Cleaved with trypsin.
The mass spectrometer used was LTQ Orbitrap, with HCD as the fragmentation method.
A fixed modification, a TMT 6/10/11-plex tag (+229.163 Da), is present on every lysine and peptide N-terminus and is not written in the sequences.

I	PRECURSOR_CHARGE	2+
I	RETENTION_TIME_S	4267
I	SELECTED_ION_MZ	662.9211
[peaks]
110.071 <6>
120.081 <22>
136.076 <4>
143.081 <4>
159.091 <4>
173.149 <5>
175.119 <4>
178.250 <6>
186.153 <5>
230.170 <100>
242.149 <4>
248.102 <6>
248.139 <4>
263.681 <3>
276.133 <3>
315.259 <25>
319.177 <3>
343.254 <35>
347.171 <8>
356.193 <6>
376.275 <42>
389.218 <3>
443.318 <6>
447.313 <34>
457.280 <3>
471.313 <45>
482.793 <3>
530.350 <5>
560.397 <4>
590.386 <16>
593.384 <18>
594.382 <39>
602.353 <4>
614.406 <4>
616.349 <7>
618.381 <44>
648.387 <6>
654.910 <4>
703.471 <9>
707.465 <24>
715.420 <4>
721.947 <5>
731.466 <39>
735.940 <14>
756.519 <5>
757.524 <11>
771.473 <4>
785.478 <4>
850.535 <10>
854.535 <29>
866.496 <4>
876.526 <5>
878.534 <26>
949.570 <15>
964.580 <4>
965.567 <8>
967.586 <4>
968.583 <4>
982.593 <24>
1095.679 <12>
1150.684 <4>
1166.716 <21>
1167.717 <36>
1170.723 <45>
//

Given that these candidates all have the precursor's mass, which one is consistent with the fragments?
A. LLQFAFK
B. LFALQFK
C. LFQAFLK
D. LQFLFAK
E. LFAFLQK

Best fit: D
Matching b and y ions: 6 for A, 4 for B, 6 for C, 12 for D and 4 for E.

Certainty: 0.99
Assignments: 120.081 is imm. F; 230.170 is intact tag; 248.139 is QF-CO internal; 276.133 is QF internal; 315.259 is a1; 343.254 is b1; 376.275 is y1; 389.218 is QFL internal; 443.318 is a2; 447.313 is y2; 471.313 is b2; 590.386 is a3; 594.382 is y3; 618.381 is b3; 703.471 is a4; 707.465 is y4; 731.466 is b4; 850.535 is a5; 854.535 is y5; 878.534 is b5; 949.570 is b6; 965.567 is y6-NH3; 982.593 is y6